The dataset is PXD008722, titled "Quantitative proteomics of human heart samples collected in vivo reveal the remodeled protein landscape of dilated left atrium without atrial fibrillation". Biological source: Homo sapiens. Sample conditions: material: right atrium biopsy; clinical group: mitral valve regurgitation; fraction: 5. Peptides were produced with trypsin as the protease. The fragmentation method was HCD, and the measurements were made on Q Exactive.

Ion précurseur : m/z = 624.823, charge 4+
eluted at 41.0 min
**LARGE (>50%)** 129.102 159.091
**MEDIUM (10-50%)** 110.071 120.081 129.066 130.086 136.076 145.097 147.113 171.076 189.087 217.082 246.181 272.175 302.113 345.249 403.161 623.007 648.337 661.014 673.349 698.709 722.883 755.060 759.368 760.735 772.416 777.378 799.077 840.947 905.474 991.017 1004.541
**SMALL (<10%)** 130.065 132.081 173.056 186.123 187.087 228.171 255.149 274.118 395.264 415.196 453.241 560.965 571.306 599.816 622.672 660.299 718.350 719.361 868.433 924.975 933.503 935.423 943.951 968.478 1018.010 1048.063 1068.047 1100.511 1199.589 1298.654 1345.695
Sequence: TDWLDGKHVVFGHVKEGMDVVK (99%)
Mods: none
Chemical formula: C113H174N30O32S
Backbone bonds with an ion: 18 of 21
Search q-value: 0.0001
Protein: Peptidyl-prolyl cis-trans isomerase F, mitochondrial (PPIF, P30405)
Labelled peaks: 159.091 -> W immonium; 129.102 -> y1-H2O+; 147.113 -> y1+; 217.082 -> b2+; 189.087 -> a2+; 905.474 -> y8+; 698.709 -> y19+++; 760.735 -> y20+++; 130.086 -> y1-NH3+; 840.947 -> y15++; 722.883 -> y13++; 777.378 -> y7+; 661.014 -> y18+++; 110.071 -> H immonium; 991.017 -> y18++; 246.181 -> y2+; 673.349 -> y12++; 772.416 -> y14++; 403.161 -> b3+; 623.007 -> y17+++ M+1; 120.081 -> F immonium; 345.249 -> y3+; 1004.541 -> y9+; 759.368 -> y7-H2O+; 302.113 -> int(DW); 799.077 -> y21+++; 648.337 -> y6+; 274.118 -> int(DW-CO); 560.965 -> y15+++; 599.816 -> y11++; 622.672 -> y17+++; 571.306 -> y10++; 933.503 -> y17++; 453.241 -> y8++; 186.123 -> int(GK); 924.975 -> b16++; 1345.695 -> y12+; 228.171 -> y2-H2O+; 173.056 -> int(DG); 1298.654 -> b11+; 415.196 -> int(DWL)